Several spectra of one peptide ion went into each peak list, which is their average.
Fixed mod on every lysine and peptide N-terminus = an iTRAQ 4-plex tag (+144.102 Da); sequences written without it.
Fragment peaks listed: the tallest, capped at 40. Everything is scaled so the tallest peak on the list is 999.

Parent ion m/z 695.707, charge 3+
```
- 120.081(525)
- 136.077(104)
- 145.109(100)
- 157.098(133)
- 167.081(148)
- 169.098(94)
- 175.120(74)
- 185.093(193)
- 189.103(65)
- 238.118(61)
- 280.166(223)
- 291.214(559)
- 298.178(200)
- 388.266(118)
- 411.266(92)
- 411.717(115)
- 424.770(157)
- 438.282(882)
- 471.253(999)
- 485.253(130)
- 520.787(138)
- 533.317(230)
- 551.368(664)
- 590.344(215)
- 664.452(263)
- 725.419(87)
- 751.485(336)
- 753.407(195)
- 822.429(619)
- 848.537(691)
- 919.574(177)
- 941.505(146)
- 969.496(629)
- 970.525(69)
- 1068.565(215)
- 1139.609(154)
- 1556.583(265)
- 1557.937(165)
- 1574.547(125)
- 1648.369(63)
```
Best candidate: LFQGYS[+79.9663]FVAPSILFK
Conf.: 0.99
Competing matches: -
PTMs: phosphorylation on S6 | Molecular formula: C94[13C]6H150N19[15N]2O25P | Calculated monoisotopic mass: 2084.0991 Da | Share of listed intensity explained: 76% | Source protein: Ribosomal protein S6 kinase alpha-5 (Rps6ka5, Q8C050) | Residues: 370-384 | Organism: Mus musculus | Order not shown by the fragments: L1-Q3, S6-V8
Peak identities: 120.081 -> imm F, 136.077 -> imm Y, 145.109 -> intact tag, 157.098 -> int PS-CO, 167.081 -> int PS-H2O, 169.098 -> int AP, 185.093 -> int PS, 280.166 -> int PSI-H2O, 291.214 -> y(1), 298.178 -> int PSI, 411.266 -> int PSIL, 424.770 -> y(6)++, 438.282 -> y(2), 533.317 -> b(3), 551.368 -> y(3), 590.344 -> b(4), 664.452 -> y(4), 725.419 -> a(5), 751.485 -> y(5), 753.407 -> b(5), 822.429 -> b(6)-H3PO4, 848.537 -> y(6), 919.574 -> y(7), 969.496 -> b(7)-H3PO4, 1068.565 -> b(8)-H3PO4, 1139.609 -> b(9)-H3PO4

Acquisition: Sample species: Mus musculus. Fragmentation: HCD.